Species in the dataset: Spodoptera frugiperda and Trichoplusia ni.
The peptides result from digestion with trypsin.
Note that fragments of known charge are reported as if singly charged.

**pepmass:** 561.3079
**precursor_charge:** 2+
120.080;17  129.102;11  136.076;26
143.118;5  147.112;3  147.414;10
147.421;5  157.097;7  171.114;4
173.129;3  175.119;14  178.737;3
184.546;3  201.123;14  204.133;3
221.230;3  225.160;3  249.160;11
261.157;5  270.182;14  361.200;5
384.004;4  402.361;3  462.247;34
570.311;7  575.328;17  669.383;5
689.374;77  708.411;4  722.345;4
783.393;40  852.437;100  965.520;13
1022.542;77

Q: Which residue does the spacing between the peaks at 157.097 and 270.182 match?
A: Taking the difference yields 113.085, in agreement with leucine or isoleucine (L/I), residue mass 113.084.

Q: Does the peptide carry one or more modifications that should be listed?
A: No modifications to list.

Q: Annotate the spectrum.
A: 175.119 [y1+ +R]; 361.200 [y2+ +W]; 462.247 [y3+ +T]; 575.328 [y4+ +I]; 689.374 [y5+ +N]; 852.437 [y6+ +Y]; 965.520 [y7+ +L]; 1022.542 [y8+ +G]; 157.097 [b2+ +VG]; 270.182 [b3+ +L]; 129.102 [a2+]; 143.118 [int GL-CO]; 171.114 [int GL]; 136.076 [immonium Y]

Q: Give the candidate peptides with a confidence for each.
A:
* VGLYNITWR (confidence 99%)

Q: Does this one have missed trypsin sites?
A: It has none.

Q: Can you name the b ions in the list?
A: b2 and b3.